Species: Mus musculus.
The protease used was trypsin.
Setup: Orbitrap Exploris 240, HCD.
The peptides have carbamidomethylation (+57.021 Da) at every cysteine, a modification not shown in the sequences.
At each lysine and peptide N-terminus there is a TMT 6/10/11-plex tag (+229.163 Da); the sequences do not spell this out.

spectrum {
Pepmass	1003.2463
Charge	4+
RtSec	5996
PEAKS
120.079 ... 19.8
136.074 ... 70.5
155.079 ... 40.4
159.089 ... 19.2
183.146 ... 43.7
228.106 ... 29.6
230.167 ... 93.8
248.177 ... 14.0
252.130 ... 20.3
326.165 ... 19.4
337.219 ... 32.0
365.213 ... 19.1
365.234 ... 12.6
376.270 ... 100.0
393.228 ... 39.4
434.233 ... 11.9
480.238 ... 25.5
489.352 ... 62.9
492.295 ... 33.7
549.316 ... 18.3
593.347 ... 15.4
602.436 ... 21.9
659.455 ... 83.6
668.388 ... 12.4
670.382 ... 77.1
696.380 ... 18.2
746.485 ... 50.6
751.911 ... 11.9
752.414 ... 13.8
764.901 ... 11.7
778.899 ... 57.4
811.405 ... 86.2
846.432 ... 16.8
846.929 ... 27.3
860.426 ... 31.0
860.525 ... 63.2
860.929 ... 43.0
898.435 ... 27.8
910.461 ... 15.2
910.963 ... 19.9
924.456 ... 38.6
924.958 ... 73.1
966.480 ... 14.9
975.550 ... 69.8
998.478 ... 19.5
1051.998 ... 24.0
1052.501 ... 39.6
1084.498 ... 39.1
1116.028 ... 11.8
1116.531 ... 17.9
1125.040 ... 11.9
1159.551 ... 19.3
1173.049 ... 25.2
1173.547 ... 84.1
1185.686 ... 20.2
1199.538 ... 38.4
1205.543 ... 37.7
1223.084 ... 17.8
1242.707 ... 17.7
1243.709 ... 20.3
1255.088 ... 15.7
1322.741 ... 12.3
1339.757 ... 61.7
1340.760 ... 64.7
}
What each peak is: 376.270 = y1, 489.352 = y2, 602.436 = y3, 659.455 = y4, 746.485 = y5, 860.525 = y6, 975.550 = y7, 1185.686 = y9, 593.347 = y9++, 1242.707 = y10, 1339.757 = y11, 670.382 = y11++, 751.911 = y12++, 393.228 = b1, 492.295 = b2, 549.316 = b3, 696.380 = b4, 811.405 = b5, 898.435 = b6, 1199.538 = b8, 778.899 = b9++, 860.426 = b10++, 924.456 = b11++, 1322.741 = y11-NH3, 365.234 = a1, 668.388 = a4, 155.079 = internal PG, 252.130 = internal PGP, 326.165 = internal PID, 365.213 = internal PGPI, 480.238 = internal PGPID, 120.079 = Imm-F, 136.074 = Imm-Y, 159.089 = Imm-W, 230.167 = tag ion, 752.414 = y12++ 13C, 860.929 = b10++ 13C, 924.958 = b11++ 13C, 1243.709 = y10 13C, 1340.760 = y11 13C
Proposed peptides: {"YVGFDSWDKYQM[Oxidation]GDQNVYPGPIDNSGLLK": "high"}
Formula: C174[13C]12H276N39[15N]3O54S
Theoretical neutral mass: 4009.0176 Da
Intensity explained: 73%
Bonds covered: 21 of 28
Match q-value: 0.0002
Stretches of unproven order: W7-D8, M12-V17, P21-I22